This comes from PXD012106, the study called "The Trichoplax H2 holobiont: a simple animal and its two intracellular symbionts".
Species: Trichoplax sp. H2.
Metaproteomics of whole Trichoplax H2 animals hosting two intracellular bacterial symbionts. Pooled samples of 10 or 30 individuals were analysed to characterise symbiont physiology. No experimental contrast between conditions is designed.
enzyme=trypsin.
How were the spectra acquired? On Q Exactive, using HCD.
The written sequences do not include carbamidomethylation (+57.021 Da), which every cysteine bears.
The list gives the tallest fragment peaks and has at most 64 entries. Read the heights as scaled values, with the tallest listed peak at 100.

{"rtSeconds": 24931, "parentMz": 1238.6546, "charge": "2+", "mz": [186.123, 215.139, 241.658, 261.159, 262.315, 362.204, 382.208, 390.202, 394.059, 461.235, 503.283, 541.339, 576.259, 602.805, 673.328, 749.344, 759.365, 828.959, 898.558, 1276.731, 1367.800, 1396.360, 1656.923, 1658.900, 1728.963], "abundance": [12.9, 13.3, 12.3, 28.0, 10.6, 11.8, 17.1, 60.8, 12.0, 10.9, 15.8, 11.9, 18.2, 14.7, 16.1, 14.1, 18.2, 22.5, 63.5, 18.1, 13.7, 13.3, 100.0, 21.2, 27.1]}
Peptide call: LFEIMDAPGVQEFTPEIVSLLK (prob. 90%)
PTMs: none; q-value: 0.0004; Measured neutral mass: 2475.295 Da; Order not fixed by the main ion series: L1-F2, M5-D6, P8-T14, P15-K22
Fragment assignments:
mz,ion
261.159,b2
362.204,a3
382.208,internal PGVQ
390.202,b3
503.283,b4
749.344,b6
828.959,y15++
898.558,y8
1656.923,y15